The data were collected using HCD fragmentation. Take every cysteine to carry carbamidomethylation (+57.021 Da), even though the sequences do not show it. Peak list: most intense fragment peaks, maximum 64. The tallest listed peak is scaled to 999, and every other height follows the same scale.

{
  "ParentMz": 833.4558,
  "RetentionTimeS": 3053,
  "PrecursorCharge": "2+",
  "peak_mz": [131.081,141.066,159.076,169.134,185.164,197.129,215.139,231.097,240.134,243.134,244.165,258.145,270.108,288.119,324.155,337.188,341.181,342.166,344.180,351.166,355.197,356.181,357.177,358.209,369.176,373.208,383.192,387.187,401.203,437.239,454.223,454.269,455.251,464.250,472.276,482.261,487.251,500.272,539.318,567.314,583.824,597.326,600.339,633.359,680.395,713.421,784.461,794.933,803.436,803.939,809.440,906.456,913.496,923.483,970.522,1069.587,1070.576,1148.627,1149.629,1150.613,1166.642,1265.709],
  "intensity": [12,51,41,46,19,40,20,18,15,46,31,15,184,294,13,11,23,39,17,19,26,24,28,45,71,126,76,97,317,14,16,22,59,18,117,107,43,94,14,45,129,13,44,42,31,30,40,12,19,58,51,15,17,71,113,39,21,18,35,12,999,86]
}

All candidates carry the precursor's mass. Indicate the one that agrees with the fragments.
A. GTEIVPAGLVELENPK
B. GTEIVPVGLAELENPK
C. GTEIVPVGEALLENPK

GTEIVPVGEALLENPK, listed as C. b and y ion matches: 14 for A, 16 for B and 18 for C.

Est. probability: 0.99
Fragment ions: 131.081 a2, 141.066 b2-18, 159.076 b2, 169.134 int. VP-28, 197.129 int. VP, 215.139 int. EI-28, 231.097 int. TE, 243.134 int. EI, 244.165 y2, 270.108 b3-18, 288.119 b3, 341.181 y3-17, 344.180 int. TEI, 357.177 int. LEN, 358.209 y3, 373.208 a4, 383.192 b4-18, 401.203 b4, 472.276 a5, 482.261 b5-18, 487.251 y4, 500.272 b5, 567.314 int. PVGEAL, 583.824 y11^2, 597.326 b6, 600.339 y5, 633.359 y12^2, 713.421 y6, 784.461 y7, 913.496 y8, 970.522 y9, 1069.587 y10, 1148.627 y11-18, 1166.642 y11, 1265.709 y12